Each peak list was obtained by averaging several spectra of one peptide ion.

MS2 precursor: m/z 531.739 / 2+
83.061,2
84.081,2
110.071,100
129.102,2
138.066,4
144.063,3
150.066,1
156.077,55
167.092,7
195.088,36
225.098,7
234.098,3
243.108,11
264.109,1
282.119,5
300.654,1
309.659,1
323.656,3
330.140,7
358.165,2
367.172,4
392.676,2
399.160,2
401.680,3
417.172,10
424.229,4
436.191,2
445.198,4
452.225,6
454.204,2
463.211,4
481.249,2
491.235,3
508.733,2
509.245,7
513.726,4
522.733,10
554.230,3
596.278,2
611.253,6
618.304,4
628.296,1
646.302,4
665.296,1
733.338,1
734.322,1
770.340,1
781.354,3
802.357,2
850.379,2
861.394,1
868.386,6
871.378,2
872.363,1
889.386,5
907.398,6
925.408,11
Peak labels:
- 110.071: immonium H
- 156.077: y1
- 195.088: b2
- 243.108: y2
- 925.408: y10
- 522.733: p-H2O(2+)
- 417.172: y4
- 167.092: a2
- 225.098: y2-H2O
- 330.140: y3
- 509.245: b6
- 452.225: b5
- 611.253: y6
- 907.398: b10
- 868.386: y9
- 889.386: b10-H2O
- 282.119: b3
- 463.211: y10(2+)
- 445.198: b10-H2O(2+)
- 138.066: y1-H2O
- 646.302: b7
- 424.229: a5
- 618.304: a7
- 367.172: b8(2+)
- 401.680: b9-H2O(2+)
- 554.230: y5
- 323.656: b7(2+)
- 781.354: y8
- 491.235: b6-H2O
- 454.204: b10(2+)
- 358.165: b8-H2O(2+)
- 850.379: y9-H2O
- 481.249: a6
- 802.357: b9-H2O
- 399.160: y4-H2O
- 264.109: b3-H2O
- 628.296: b7-H2O
- 733.338: b8
Shortlist:
1. HGSGLGHSSSH 99%
PTMs: none; Molecular formula: C42H63N17O16; Cleavages seen: 9 of 10; From protein: Hornerin (HRNR, Q86YZ3); Residues whose order the peaks leave open: G4-L5

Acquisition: The sample was sourced from Homo sapiens. Fragment ions were generated by HCD.